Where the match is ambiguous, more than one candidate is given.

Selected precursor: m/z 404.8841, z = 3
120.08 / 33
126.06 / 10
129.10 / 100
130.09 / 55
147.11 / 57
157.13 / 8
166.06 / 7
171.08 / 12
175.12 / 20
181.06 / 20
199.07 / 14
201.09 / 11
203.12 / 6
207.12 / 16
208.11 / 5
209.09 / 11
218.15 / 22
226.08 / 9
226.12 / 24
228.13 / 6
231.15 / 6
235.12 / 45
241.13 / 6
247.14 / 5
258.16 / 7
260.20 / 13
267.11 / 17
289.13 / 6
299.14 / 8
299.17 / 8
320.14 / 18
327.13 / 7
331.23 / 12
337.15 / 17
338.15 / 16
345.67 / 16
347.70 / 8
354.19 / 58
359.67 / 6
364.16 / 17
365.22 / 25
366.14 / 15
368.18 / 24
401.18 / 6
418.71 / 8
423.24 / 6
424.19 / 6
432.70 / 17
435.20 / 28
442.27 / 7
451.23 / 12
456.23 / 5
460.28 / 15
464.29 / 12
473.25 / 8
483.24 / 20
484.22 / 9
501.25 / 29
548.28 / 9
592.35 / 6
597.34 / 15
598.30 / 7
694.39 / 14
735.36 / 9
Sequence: ENKFPHEAIK (confidence 99%)
PTMs: none
Formula: C55H85N15O16
Calculated monoisotopic mass: 1211.6299 Da
Precursor mass error: +0.5 ppm
Share of listed intensity explained: 50%
Cleavages seen: 6 of 9
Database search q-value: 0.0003
Protein's organism: Fusobacterium nucleatum
Residues the ladder does not order: E1-F4
Peak labels:
immonium F: 120.08
y1-H2O+: 129.10
y1-NH3+: 130.09
y1+: 147.11
b2-H2O+: 226.08
y2+: 260.20
y5++: 299.17
internal HEA-H2O: 320.14
y3+: 331.23
internal HEA: 338.15
y6++: 347.70
internal PHE: 364.16
b6-H2O++: 368.18
b7-H2O++: 432.70
internal PHEA: 435.20
y4-H2O+: 442.27
internal HEAI: 451.23
y4+: 460.28
b4-H2O+: 501.25
internal PHEAI: 548.28
y5+: 597.34
b5-H2O+: 598.30
y6+: 694.39
b6-H2O+: 735.36

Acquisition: Sample organism: Fusobacterium nucleatum subsp. nucleatum ATCC 23726. Sample conditions: strain: ATCC 23726; material: cells; genome: NZ_CP028109.1. The peptides result from digestion with trypsin. MS2 spectra: HCD, acquired on Orbitrap Fusion.